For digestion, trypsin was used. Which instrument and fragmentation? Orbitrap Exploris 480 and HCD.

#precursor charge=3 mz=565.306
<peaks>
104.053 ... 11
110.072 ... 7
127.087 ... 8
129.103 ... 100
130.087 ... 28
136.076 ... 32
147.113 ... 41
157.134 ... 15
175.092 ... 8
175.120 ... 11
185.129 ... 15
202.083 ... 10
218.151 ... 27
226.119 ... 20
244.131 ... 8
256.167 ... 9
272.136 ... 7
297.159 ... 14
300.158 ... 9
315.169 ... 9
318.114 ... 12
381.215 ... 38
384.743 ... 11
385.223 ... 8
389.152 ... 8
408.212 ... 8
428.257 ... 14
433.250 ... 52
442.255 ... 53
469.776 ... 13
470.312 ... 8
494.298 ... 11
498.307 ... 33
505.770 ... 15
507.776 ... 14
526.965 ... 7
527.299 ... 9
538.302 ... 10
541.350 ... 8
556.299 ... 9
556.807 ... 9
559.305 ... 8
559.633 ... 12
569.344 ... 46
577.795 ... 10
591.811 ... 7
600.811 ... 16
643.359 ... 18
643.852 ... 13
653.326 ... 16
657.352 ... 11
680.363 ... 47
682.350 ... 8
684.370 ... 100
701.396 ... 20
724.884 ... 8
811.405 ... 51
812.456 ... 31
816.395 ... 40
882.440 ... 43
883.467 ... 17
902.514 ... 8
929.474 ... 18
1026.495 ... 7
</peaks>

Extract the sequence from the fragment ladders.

Precursor neutral mass is 1692.896 Da (m/z 565.306, charge state 3+).

From the C-terminus, the y series, with water plus one proton (19.018) as its origin:
y1 147.113: +128.095 = K
y2 218.151: +71.038 = A
y3 381.215: +163.064 = Y
y4 494.298: +113.083 = L/I
y 680.363: +186.065 = a gap consistent with W, or A + D, or E + G
y 811.405: +131.042 = M
y 882.440: +71.035 = A
End of the y ladder to MH+: 811.46 = a gap, not read here

Series: b; read from: N-terminus; start: a proton (1.007):
b2 272.136: +271.129 = a gap consistent with D + R
b3 385.223: +113.087 = L/I
b4 498.307: +113.084 = L/I
b5 569.344: +71.037 = A
b6 684.370: +115.026 = D
b7 812.456: +128.086 = K

Sequence with mass gaps: <gap 271.129>LLADKAM<gap 186.065>LYAK. L = Leu or Ile.

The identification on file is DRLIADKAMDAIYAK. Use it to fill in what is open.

271.129 Da is DR, whose residues add up to 271.128.
186.065 Da is DA, whose residues add up to 186.064.
The peptide's calculated mass is 1692.887 Da.

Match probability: 99%
Labelled peaks:
104.053	Imm-M
129.103	y1-18
130.087	y1-17
136.076	Imm-Y
147.113	y1
157.134	IA-28 internal
185.129	IA internal
218.151	y2
244.131	DK internal
272.136	b2
300.158	IAD internal
315.169	ADK internal
318.114	AMD internal
381.215	y3
385.223	b3
389.152	AMDA internal
433.250	b8-18^2+
442.255	b8^2+
470.312	a4
494.298	y4
498.307	b4
505.770	y9^2+
507.776	b9^2+
526.965	y14^3+
527.299	y14^3+ M+1
541.350	a5
559.305	prec-18^3+
559.633	prec-17^3+
569.344	b5
591.811	b11-18^2+
600.811	b11^2+
657.352	b12^2+
680.363	y6
684.370	b6
811.405	y7
812.456	b7
882.440	y8